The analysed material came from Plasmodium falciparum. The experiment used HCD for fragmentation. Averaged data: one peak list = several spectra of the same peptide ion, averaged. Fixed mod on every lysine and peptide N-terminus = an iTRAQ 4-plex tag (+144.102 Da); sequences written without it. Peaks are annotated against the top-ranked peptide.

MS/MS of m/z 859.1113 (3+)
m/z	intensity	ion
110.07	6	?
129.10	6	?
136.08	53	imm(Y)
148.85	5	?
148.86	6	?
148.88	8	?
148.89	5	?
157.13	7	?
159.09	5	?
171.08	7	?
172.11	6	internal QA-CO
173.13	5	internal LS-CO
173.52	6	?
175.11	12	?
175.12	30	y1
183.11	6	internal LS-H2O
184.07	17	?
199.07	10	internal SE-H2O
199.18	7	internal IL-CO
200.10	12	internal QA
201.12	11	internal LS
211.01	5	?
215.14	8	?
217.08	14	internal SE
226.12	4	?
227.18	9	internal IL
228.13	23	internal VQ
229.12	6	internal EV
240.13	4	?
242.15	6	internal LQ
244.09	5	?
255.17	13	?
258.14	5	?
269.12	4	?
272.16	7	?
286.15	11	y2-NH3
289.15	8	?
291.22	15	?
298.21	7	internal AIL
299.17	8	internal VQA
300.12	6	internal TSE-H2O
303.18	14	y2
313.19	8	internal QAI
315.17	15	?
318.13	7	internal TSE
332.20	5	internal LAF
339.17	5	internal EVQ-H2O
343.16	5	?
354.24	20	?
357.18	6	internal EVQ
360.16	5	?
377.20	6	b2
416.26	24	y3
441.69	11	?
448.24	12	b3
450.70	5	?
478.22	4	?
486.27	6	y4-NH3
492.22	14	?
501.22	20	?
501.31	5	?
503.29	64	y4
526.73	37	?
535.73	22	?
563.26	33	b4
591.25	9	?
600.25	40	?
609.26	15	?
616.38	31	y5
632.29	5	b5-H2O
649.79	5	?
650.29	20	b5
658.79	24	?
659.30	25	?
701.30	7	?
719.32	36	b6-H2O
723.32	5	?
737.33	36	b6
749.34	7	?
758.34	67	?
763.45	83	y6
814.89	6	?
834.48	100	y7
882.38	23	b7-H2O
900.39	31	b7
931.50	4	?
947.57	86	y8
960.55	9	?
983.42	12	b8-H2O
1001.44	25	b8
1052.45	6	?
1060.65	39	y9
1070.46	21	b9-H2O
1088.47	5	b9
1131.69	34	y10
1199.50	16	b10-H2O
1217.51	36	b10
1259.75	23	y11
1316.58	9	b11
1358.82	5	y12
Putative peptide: TMADSSYTSEVQAILAFLSLQR
P(correct): 0.99
Chemical formula: C110[13C]3H183N28[15N]O37S; Calculated mass: 2574.3121 Da; Share of listed intensity explained: 66%; Residues whose order the peaks leave open: T1-M2